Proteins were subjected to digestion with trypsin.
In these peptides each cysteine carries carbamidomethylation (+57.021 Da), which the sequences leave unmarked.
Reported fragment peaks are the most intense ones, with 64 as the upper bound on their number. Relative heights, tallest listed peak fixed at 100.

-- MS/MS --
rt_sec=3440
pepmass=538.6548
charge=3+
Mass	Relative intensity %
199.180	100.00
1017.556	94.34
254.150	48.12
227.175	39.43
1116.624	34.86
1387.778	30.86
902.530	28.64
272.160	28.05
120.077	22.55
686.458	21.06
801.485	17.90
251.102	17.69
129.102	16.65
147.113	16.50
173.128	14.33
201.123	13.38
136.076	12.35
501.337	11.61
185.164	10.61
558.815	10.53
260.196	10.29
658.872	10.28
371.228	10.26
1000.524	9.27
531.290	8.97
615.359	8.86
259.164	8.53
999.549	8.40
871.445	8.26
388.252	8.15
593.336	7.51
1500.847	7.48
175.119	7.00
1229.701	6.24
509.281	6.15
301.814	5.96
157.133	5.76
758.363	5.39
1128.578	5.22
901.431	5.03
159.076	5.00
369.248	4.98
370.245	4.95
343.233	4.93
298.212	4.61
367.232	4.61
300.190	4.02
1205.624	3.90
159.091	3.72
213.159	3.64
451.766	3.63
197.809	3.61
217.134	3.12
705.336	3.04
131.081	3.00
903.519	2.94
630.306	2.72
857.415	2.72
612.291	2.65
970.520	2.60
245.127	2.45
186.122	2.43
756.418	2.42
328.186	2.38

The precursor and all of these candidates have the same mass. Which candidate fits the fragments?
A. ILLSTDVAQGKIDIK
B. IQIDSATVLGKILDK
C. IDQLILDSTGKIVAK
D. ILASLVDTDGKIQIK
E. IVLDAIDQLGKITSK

D, i.e. ILASLVDTDGKIQIK. Matched b and y ions stand at 6 for A, 2 for B, 3 for C, 19 for D and 3 for E.

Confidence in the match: confident
Fragment annotation:
- y1-18, 129.102
- int(AS-28), 131.081
- y1, 147.113
- int(AS), 159.076
- int(SL-28), 173.128
- int(LV-28), 185.164
- int(GK), 186.122
- a2, 199.180
- int(SL), 201.123
- int(LV), 213.159
- b2, 227.175
- int(LAS-18), 254.150
- y2, 260.196
- int(LAS), 272.160
- b3, 298.212
- int(SLV), 300.190
- int(LVD), 328.186
- b4-18, 367.232
- y3-18, 370.245
- y3-17, 371.228
- y3, 388.252
- y8^2+, 451.766
- y4, 501.337
- y9^2+, 509.281
- y10^2+, 558.815
- y11^2+, 615.359
- y12^2+, 658.872
- y6, 686.458
- y7, 801.485
- y8, 902.530
- y9-18, 999.549
- y9-17, 1000.524
- y9, 1017.556
- y10, 1116.624
- y11, 1229.701
- y13, 1387.778
- y14, 1500.847